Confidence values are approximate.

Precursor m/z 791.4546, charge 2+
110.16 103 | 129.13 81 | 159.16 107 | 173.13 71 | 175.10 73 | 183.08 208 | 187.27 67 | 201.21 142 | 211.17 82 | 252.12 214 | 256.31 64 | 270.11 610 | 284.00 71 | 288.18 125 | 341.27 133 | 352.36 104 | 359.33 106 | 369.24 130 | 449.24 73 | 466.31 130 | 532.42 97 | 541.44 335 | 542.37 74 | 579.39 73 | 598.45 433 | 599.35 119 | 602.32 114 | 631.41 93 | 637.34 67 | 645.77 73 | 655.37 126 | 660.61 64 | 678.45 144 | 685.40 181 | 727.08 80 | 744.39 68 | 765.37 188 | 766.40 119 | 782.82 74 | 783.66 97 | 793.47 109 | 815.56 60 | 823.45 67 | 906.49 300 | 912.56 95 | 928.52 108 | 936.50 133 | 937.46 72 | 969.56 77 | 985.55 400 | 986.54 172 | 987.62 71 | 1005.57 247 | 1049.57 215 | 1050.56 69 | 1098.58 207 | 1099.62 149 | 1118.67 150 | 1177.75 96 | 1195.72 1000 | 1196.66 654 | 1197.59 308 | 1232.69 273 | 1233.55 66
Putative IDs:
  ISSVPIGYSHPALLK | 0.99
Mass error: +1.3 ppm
Share of listed intensity explained: 58%
Protein: 4-aminobutyrate aminotransferase, mitochondrial (ABAT, P80404)
Peptide ends: one end was not made by the enzyme
Labelled peaks: 541.44 -> y5 | 678.45 -> y6 | 765.37 -> y7 | 928.52 -> y8 | 985.55 -> y9 | 1098.58 -> y10 | 1195.72 -> y11 | 598.45 -> y11^2+ | 201.21 -> b2 | 288.18 -> b3 | 129.13 -> y1-18 | 660.61 -> y6-18 | 1177.75 -> y11-18 | 183.08 -> b2-18 | 270.11 -> b3-18 | 369.24 -> b4-18 | 466.31 -> b5-18 | 579.39 -> b6-18 | 637.34 -> b7-17 | 173.13 -> a2 | 359.33 -> a4 | 110.16 -> imm. H | 542.37 -> y5 iso1 | 766.40 -> y7 iso1 | 986.54 -> y9 iso1 | 1099.62 -> y10 iso1 | 1196.66 -> y11 iso1

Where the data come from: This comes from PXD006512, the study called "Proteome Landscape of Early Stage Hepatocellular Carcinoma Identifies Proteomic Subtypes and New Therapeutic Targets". The sample originates from Homo sapiens. Cleaved with trypsin. Mass spectrometer Orbitrap Fusion, fragmentation HCD. Low-resolution MS/MS; allow 0.5 m/z on fragment masses.